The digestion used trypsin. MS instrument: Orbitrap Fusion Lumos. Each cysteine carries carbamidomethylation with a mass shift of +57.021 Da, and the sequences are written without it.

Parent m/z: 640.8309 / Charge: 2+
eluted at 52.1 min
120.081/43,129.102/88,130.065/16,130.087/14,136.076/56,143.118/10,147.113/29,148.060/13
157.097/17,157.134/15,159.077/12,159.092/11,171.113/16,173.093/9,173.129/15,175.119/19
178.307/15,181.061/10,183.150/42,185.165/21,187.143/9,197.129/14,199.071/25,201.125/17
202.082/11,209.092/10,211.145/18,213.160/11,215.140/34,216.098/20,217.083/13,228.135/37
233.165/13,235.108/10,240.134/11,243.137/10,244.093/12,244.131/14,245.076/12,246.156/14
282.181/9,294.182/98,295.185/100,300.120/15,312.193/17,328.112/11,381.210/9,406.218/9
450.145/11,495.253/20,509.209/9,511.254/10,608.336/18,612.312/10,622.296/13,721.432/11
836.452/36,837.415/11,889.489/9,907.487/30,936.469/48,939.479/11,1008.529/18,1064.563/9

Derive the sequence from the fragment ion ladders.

Precursor m/z = 640.8309, charge = 2+, neutral mass = 1279.647 Da.

y series, read from the C-terminus, starting from water plus a proton (19.018):
y1 147.113: +128.095 = K
y2 294.182: +147.069 = F
y3 381.210: +87.028 = S
y4 495.253: +114.043 = N
y5 608.336: +113.083 = L/I
y6 721.432: +113.096 = L/I
y7 836.452: +115.020 = D
y8 907.487: +71.035 = A
y9 1008.529: +101.042 = T
The last y ion falls 272.13 short of MH+, which corresponds to an open gap

The steps fix (272.13 Da)TADLLNSFK, where a mass stands for residues that they leave open. L is written for L/I.

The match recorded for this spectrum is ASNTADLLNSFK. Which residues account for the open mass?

272.13: ASN, 272.112 by calculation
Its calculated mass is 1279.641 Da, and the precursor gives 1279.647.

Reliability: almost certain
What each peak is:
294.18: y2
129.10: y1-18
120.08: imm F
836.45: y7
907.49: y8
147.11: y1
495.25: y4
608.34: y5
1008.53: y9
130.09: y1-17
159.08: b2
721.43: y6
889.49: y8-18
381.21: y3